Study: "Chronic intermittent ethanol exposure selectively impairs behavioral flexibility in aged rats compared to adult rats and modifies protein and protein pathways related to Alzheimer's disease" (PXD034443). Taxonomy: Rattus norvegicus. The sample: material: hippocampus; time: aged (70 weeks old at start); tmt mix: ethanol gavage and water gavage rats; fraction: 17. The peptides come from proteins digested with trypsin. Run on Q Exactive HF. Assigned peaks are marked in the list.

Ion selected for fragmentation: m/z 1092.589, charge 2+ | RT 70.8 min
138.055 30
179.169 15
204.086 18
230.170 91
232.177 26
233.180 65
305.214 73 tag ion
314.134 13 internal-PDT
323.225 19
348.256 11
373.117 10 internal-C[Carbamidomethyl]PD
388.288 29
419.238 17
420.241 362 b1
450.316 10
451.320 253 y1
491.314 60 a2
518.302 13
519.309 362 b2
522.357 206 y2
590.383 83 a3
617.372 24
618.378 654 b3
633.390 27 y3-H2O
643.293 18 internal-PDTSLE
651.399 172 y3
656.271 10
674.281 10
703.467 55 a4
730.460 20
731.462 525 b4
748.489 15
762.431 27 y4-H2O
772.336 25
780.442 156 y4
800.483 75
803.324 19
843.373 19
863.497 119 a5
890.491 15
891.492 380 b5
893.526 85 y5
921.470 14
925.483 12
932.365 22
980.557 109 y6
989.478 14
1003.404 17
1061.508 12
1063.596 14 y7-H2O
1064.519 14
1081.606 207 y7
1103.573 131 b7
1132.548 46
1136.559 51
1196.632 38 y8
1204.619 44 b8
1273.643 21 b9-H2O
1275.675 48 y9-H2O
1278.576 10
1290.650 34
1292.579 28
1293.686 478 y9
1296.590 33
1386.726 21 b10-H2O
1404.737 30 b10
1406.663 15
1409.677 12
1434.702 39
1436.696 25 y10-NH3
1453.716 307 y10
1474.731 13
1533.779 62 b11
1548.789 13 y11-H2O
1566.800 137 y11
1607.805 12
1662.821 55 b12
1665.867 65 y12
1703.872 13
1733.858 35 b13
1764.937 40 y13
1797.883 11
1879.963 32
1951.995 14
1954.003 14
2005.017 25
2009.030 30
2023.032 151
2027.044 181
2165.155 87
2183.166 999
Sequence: [TMTpro]-DVVIC[Carbamidomethyl]PDTSLEEAK[TMTpro]
ID confidence: confident, 99%
Chemical formula: C82[13C]14H160N18[15N]4O32S
Theoretical neutral mass: 2183.1641 Da
Intensity explained: 69%
Cleavages seen: 13 of 13
Protein match: Parkinson disease protein 7 homolog (Park7, O88767)
Residues: 49-62
Measured neutral mass: 2183.163 Da
Order not shown by the fragments: none